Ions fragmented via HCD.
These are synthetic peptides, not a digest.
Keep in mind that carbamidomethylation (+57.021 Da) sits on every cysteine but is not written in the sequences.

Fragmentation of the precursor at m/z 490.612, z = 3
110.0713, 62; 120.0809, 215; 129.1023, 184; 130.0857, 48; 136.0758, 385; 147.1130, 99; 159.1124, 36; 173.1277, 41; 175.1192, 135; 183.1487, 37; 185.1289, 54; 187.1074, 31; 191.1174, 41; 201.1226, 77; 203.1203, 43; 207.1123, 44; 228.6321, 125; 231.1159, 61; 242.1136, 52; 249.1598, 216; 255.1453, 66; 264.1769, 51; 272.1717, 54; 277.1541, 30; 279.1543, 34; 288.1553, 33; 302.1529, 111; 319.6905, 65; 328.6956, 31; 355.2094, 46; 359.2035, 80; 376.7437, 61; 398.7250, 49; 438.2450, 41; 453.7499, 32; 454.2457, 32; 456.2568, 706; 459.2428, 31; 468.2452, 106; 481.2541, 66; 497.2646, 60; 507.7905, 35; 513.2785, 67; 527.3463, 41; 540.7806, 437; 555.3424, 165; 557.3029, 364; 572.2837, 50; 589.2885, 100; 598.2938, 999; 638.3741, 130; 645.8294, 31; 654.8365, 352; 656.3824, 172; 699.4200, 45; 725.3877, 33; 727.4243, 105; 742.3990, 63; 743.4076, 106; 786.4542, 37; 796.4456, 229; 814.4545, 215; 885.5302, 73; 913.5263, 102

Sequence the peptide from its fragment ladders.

The precursor ion (m/z 490.612, charge 3+) has a neutral mass of 1468.814 Da.

Reading the y ions from the C-terminus, with water plus a proton (19.018) as the start:
y1 175.1192: +156.1014 = R
y2 272.1717: +97.0525 = P
y3 359.2035: +87.0318 = S
y4 456.2568: +97.0533 = P
y5 557.3029: +101.0461 = T
y7 743.4076: +186.1047 = a gap, perhaps S + V
Last y -> MH+ (whole peptide): 726.41 = residues not identified by this step

b series, reading in from the N-terminus, initial value a proton (1.007):
b 555.3424: +554.3351 = residues not identified by this step
b 656.3824: +101.0400 = T
b 727.4243: +71.0419 = A
b 814.4545: +87.0302 = S
b 913.5263: +99.0718 = V

Partial sequence: [554.3351]TASVTPSPR.

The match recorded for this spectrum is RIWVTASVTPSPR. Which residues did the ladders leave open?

The gap of 554.3351 is RIWV, calculated 554.333.
Total: 1468.815 Da calculated, 1468.814 Da from the precursor.

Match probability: 99%
Interpreted peaks:
175.1192 y1
228.6321 y4(2+)
255.1453 y2-NH3
272.1717 y2
279.1543 y5(2+)
288.1553 int SVT
319.6905 b5-H2O(2+)
328.6956 b5(2+)
355.2094 b6-H2O(2+)
359.2035 y3
398.7250 b7-H2O(2+)
438.2450 y4-H2O
456.2568 y4
507.7905 b9(2+)
527.3463 a4
555.3424 b4
557.3029 y5
638.3741 b5-H2O
656.3824 b5
725.3877 y7-H2O
727.4243 b6
743.4076 y7
796.4456 b7-H2O
814.4545 b7
885.5302 a8
913.5263 b8